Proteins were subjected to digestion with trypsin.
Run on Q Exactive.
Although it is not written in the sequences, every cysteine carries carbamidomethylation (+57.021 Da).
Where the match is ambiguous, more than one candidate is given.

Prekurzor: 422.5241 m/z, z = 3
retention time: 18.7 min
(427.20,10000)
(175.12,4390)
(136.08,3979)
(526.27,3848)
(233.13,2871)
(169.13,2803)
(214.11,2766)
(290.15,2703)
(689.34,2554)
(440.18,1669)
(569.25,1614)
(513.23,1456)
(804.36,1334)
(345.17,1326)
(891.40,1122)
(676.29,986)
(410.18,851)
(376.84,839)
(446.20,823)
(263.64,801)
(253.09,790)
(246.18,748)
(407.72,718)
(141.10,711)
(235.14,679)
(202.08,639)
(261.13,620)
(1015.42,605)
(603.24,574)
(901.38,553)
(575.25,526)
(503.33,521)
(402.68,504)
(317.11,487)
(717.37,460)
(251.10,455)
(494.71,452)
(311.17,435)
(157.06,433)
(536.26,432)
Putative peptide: M[+15.9949]LNSDYVHDR
Certainty: 99%
PTMs: oxidation on M1; Monoisotopic mass: 1264.5506 Da; Share of listed intensity explained: 76%; Backbone bonds with an ion: 8 of 9; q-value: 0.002; Order taken from the database: M1-L2
Explained peaks: 136.08 -> immonium Y; 175.12 -> y1+; 202.08 -> internal-NS; 214.11 -> y3++; 233.13 -> a2+; 253.09 -> internal-HD; 261.13 -> b2+; 263.64 -> y4++; 290.15 -> y2+; 311.17 -> b3-CH4SO+; 317.11 -> internal-NSD; 345.17 -> y5++; 402.68 -> y6++; 410.18 -> y3-NH3+; 427.20 -> y3+; 446.20 -> y7++; 494.71 -> y8-NH3++; 513.23 -> b5-CH4SO+; 526.27 -> y4+; 676.29 -> b6-CH4SO+; 689.34 -> y5+; 804.36 -> y6+; 891.40 -> y7+